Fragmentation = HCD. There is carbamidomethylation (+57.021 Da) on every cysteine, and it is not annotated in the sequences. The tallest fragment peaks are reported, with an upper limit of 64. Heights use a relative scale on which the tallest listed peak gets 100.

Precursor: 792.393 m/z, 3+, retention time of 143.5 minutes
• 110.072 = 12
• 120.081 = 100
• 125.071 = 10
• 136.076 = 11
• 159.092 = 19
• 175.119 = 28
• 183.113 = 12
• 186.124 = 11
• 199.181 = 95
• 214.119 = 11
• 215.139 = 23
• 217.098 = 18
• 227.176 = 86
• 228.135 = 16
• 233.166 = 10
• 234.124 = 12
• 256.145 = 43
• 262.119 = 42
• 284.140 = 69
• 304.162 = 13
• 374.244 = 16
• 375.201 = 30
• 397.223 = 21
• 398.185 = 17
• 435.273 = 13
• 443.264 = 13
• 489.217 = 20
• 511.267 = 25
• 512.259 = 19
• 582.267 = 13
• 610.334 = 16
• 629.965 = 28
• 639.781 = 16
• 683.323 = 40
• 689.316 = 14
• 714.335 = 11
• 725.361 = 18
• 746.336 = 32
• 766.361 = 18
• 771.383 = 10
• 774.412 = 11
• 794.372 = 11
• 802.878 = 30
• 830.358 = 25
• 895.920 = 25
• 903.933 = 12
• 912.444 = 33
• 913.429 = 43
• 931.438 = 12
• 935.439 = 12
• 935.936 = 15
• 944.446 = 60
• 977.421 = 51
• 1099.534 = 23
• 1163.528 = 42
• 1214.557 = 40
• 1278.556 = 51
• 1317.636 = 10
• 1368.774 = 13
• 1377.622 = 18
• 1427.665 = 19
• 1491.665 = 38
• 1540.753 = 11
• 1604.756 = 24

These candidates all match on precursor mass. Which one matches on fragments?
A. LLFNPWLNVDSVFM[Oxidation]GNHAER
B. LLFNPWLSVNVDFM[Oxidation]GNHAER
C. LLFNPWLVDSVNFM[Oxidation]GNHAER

Candidate A. Per candidate, the matched b and y ions number 22 for A, 16 for B and 16 for C.

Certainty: 99%
Annotated peaks: imm H at 110.072 | imm F at 120.081 | imm W at 159.092 | y1 at 175.119 | internal NV-CO at 186.124 | a2 at 199.181 | internal NV at 214.119 | b2 at 227.176 | internal LN at 228.135 | internal FN-CO at 234.124 | internal PW-CO at 256.145 | internal FN at 262.119 | internal PW at 284.140 | y2 at 304.162 | b3 at 374.244 | y3 at 375.201 | internal PWL at 397.223 | internal NPW at 398.185 | y8²⁺ at 489.217 | internal NPWL at 511.267 | y4 at 512.259 | y10²⁺ at 582.267 | internal PWLNV at 610.334 | y11²⁺ at 639.781 | y6 at 683.323 | y12²⁺ at 689.316 | y13-CH4SO²⁺ at 714.335 | internal PWLNVD at 725.361 | y13²⁺ at 746.336 | y7-CH4SO at 766.361 | y14-NH3²⁺ at 794.372 | y14²⁺ at 802.878 | y7 at 830.358 | y15²⁺ at 895.920 | y16-CH4SO²⁺ at 912.444 | y8-CH4SO at 913.429 | y16-H2O²⁺ at 935.439 | y16-NH3²⁺ at 935.936 | y16²⁺ at 944.446 | y8 at 977.421 | y10-CH4SO at 1099.534 | y10 at 1163.528 | y11-CH4SO at 1214.557 | y11 at 1278.556 | y12 at 1377.622 | y13-CH4SO at 1427.665 | y13 at 1491.665 | y14-CH4SO at 1540.753 | y14 at 1604.756